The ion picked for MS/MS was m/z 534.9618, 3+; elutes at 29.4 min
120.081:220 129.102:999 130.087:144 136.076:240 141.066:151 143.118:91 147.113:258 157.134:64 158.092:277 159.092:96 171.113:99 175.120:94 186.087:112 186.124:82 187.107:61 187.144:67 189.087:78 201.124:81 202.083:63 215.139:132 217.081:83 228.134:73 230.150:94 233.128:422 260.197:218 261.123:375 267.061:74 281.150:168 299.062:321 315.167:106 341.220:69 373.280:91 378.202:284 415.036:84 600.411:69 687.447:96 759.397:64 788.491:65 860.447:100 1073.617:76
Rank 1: NADTKGLDTSNLIIK - 0.99
Mods: none
Monoisotopic mass: 1601.8625 Da
Bonds covered: 8 of 14
Specificity: one end was not made by the enzyme
Peak annotations: 147.113 is y1; 260.197 is y2; 373.280 is y3; 187.144 is y3^2+; 600.411 is y5; 687.447 is y6; 788.491 is y7; 1073.617 is y10; 186.087 is b2; 129.102 is y1-H2O; 130.087 is y1-NH3; 158.092 is a2; 315.167 is internal SNL; 341.220 is internal NLI

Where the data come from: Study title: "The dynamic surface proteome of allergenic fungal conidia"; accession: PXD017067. Experimental condition: organism: Alternaria alternata; material: resting conidia. Proteolysis: trypsin. Instrument | Q Exactive.